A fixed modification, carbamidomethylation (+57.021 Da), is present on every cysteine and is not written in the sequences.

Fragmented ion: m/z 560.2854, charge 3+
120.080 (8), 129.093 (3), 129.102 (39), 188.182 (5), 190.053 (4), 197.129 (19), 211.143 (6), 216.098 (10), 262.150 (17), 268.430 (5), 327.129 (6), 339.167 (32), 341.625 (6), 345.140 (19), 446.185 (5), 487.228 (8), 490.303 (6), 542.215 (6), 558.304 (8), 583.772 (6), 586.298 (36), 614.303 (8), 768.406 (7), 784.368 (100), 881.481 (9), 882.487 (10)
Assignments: 262.150 y2, 784.368 y6, 614.303 y10^2, 339.167 b3, 197.129 a2, 120.080 imm F
Possible peptides:
1. [Gln->pyro-Glu]-QINISDLKPFYDSR (probable)
Precursor error: -1.1 ppm
Explained intensity: 47%
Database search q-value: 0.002
Neutral mass: 1677.834 Da

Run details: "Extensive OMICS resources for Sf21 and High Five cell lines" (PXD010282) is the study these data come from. The study's record names Spodoptera frugiperda and Trichoplusia ni. Recorded for this sample: strain: High Five; material: cells; extract: tryptic peptides, high pH reversed-phase prefractionated; method: MaxQuant Andromeda peak list, HCD FTMS. The proteins underwent trypsin digestion. The software merged each recognised isotope cluster into one peak at charge 1.